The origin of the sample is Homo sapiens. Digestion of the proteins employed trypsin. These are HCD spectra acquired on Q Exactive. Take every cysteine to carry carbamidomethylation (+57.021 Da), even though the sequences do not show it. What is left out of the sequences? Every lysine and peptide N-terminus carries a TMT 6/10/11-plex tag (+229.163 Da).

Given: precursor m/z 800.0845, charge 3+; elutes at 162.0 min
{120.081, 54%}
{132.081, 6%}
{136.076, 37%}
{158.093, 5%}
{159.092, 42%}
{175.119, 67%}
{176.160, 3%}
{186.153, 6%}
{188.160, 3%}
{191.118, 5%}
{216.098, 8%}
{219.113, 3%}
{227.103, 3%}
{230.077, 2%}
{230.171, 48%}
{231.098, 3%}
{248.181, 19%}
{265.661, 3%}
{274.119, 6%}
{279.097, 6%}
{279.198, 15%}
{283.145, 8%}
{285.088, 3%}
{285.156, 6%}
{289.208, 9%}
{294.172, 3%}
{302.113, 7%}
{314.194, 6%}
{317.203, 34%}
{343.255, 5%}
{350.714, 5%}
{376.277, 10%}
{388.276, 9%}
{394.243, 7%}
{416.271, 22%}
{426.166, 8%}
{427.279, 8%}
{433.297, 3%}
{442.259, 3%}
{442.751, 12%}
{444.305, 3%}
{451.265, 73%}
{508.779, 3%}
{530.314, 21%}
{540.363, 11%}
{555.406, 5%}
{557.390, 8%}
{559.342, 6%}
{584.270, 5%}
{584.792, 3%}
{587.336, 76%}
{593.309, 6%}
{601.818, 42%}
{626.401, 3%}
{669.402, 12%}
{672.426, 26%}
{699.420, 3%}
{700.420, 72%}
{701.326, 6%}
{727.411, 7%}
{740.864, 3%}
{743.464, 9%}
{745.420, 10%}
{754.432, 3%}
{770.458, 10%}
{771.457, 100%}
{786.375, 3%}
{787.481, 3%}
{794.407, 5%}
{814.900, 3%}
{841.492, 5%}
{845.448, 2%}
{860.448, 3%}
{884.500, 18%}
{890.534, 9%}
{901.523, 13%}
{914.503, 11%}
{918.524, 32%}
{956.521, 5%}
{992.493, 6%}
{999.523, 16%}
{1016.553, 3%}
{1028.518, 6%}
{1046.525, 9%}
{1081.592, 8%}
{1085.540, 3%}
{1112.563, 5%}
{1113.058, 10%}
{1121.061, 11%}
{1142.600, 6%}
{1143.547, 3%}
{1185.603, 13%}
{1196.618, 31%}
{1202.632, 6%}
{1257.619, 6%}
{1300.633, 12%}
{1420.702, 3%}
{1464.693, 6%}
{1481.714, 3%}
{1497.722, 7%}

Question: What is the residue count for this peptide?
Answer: 18 residues in total.

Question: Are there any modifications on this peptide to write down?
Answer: None to report.

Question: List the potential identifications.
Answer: SVNGLAFYDWDNTELIRR [secure, 99%]

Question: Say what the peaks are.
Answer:
- 175.12: y(1)
- 444.31: y(3)
- 557.39: y(4)
- 279.20: y(4)++
- 787.48: y(6)
- 394.24: y(6)++
- 901.52: y(7)
- 451.27: y(7)++
- 1016.55: y(8)
- 508.78: y(8)++
- 1202.63: y(9)
- 601.82: y(9)++
- 740.86: y(11)++
- 317.20: b(1)
- 416.27: b(2)
- 530.31: b(3)
- 587.34: b(4)
- 700.42: b(5)
- 771.46: b(6)
- 918.52: b(7)
- 1081.59: b(8)
- 1196.62: b(9)
- 1497.72: b(11)
- 1112.56: b(17)++
- 158.09: y(1)-NH3
- 314.19: y(2)-NH3
- 427.28: y(3)-NH3
- 540.36: y(4)-NH3
- 669.40: y(5)-NH3
- 770.46: y(6)-NH3
- 884.50: y(7)-NH3
- 442.26: y(7)-H2O++
- 442.75: y(7)-NH3++
- 999.52: y(8)-NH3
- 1185.60: y(9)-NH3
- 593.31: y(9)-NH3++
- 1300.63: y(10)-NH3
- 754.43: b(6)-NH3
- 289.21: a(1)
- 388.28: a(2)
- 559.34: a(4)
- 672.43: a(5)
- 743.46: a(6)
- 890.53: a(7)
- 794.41: parent-NH3+++
- 191.12: AF-CO internal
- 216.10: NT internal
- 219.11: AF internal
- 230.08: DN internal
- 231.10: TE internal
- 274.12: DW-CO internal
- 279.10: YD internal
- 285.16: NGL internal
- 302.11: DW internal
- 426.17: FYD internal
- 120.08: immonium F
- 136.08: immonium Y
- 159.09: immonium W
- 230.17: tag ion
- 1113.06: b(17)++ M+1

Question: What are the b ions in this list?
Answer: b1, b2, b3, b4, b5, b6, b7, b8, b9, b11 and b17.

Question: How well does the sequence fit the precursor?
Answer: The theoretical m/z is 800.0833, which gives an error of +1.5 ppm.

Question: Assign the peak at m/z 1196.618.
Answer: Identity of m/z 1196.618: b(9) - the first 9 residues (SVNGLAFYD), charge 1+.

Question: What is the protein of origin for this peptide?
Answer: Coatomer subunit beta' (COPB2, P35606), residues 443 to 460.